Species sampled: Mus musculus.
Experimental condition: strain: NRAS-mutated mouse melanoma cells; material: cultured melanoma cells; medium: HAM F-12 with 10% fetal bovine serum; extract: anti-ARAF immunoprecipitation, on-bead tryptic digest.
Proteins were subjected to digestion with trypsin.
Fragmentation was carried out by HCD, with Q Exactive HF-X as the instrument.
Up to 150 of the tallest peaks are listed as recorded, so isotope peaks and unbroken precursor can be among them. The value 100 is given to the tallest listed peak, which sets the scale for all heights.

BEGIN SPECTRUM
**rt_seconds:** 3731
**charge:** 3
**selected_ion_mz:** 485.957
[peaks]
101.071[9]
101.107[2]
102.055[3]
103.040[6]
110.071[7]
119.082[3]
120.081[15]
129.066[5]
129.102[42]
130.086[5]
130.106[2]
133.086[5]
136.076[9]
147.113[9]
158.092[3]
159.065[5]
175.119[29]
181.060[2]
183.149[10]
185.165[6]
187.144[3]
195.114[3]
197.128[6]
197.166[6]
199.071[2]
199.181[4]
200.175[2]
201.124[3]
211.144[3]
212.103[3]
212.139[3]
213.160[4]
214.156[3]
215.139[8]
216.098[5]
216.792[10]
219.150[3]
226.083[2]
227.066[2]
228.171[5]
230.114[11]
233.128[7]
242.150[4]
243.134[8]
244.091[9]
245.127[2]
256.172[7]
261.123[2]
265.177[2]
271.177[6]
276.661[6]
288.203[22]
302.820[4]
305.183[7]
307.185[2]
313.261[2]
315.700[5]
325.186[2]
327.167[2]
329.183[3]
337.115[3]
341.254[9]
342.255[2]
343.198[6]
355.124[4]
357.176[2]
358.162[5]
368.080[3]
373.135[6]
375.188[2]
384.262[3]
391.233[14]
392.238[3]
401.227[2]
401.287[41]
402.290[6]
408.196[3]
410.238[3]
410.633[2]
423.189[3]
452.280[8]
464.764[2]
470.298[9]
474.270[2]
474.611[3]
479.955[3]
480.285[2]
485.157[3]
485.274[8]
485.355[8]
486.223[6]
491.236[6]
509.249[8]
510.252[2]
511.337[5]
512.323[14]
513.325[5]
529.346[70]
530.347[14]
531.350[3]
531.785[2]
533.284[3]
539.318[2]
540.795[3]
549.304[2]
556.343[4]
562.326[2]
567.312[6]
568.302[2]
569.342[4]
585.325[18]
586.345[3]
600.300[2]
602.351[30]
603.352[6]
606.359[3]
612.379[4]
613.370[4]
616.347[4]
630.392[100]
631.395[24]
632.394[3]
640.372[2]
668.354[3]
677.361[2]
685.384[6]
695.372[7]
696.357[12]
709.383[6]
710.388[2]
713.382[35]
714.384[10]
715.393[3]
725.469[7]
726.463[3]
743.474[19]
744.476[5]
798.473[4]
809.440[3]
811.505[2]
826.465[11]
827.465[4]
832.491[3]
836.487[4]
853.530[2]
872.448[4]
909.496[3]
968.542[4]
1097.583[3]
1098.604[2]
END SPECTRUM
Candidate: KVLEDQLTQILR [0.99]
PTMs: none; Molecular formula: C64H114N18O20; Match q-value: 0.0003; Organism: Mus musculus; Neutral mass: 1454.849 Da; Stretches of unproven order: K1-V2
Peaks accounted for:
- 101.071: Imm-Q
- 101.107: a1
- 102.055: Imm-E
- 158.092: y1-NH3
- 175.119: y1
- 185.165: VL-CO internal
- 187.144: LT-CO internal
- 197.128: LT-H2O internal
- 200.175: a2
- 211.144: b2-NH3
- 212.103: TQ-H2O internal
- 213.160: VL internal
- 214.156: QL-CO internal
- 215.139: LT internal
- 216.098: DQ-CO internal
- 228.171: b2
- 230.114: TQ internal
- 242.150: QL internal
- 243.134: LE internal
- 244.091: DQ internal
- 265.177: y4²⁺
- 271.177: y2-NH3
- 288.203: y2
- 307.185: y5-NH3²⁺
- 313.261: a3
- 315.700: y5²⁺
- 325.186: QLT-H2O internal
- 341.254: b3
- 342.255: b3+i
- 343.198: QLT internal
- 355.124: EDQ-H2O internal
- 357.176: DQL internal
- 358.162: LED internal
- 373.135: EDQ internal
- 384.262: y3-NH3
- 401.287: y3
- 402.290: y3+i
- 470.298: b4
- 479.955: precursor-H2O³⁺
- 480.285: precursor-H2O³⁺+i
- 486.223: LEDQ internal
- 511.337: y4-H2O
- 512.323: y4-NH3
- 513.325: y4-NH3+i
- 529.346: y4
- 530.347: y4+i
- 531.350: y4+2i
- 549.304: y9-H2O²⁺
- 567.312: b5-H2O
- 568.302: b5-NH3
- 585.325: b5
- 612.379: y5-H2O
- 613.370: y5-NH3
- 630.392: y5
- 631.395: y5+i
- 632.394: y5+2i
- 685.384: a6
- 695.372: b6-H2O
- 696.357: b6-NH3
- 713.382: b6
- 714.384: b6+i
- 715.393: b6+2i
- 725.469: y6-H2O
- 743.474: y6
- 744.476: y6+i
- 798.473: a7
- 809.440: b7-NH3
- 826.465: b7
- 827.465: b7+i
- 853.530: y7-H2O
- 909.496: b8-H2O
Looks chimeric with: HGVNTISQIIPFK, charge 3, m/z 485.28; its peaks: y1 147.113, y3 391.233, b4 408.196, b5 509.249, y7 832.491